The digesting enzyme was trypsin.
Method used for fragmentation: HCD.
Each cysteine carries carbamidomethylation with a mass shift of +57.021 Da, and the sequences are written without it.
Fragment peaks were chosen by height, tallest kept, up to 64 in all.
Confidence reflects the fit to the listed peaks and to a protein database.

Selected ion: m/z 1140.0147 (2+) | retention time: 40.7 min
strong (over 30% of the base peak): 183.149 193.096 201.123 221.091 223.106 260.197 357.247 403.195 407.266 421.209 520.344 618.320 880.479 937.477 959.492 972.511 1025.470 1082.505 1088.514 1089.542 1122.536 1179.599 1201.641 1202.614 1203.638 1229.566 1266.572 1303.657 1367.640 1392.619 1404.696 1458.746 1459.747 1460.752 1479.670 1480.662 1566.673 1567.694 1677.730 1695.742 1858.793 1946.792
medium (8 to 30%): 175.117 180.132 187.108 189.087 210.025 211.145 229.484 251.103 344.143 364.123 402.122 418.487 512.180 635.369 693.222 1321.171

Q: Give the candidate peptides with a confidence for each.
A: GYISYESSYFSDNMDLFIK
Match probability: 99%

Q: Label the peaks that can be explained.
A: 260.197: y2; 407.266: y3; 520.344: y4; 635.369: y5; 1082.505: y9; 1229.566: y10; 1392.619: y11; 1479.670: y12; 1566.673: y13; 1695.742: y14; 1858.793: y15; 221.091: b2; 421.209: b4; 1677.730: y14-H2O; 403.195: b4-H2O; 193.096: a2

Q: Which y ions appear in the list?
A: y2, y3, y4, y5, y9, y10, y11, y12, y13, y14 and y15.

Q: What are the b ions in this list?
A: b2 and b4.

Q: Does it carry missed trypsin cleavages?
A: None were missed.

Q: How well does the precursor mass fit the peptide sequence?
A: The calculated m/z is 1140.0143, so the error is +0.4 ppm.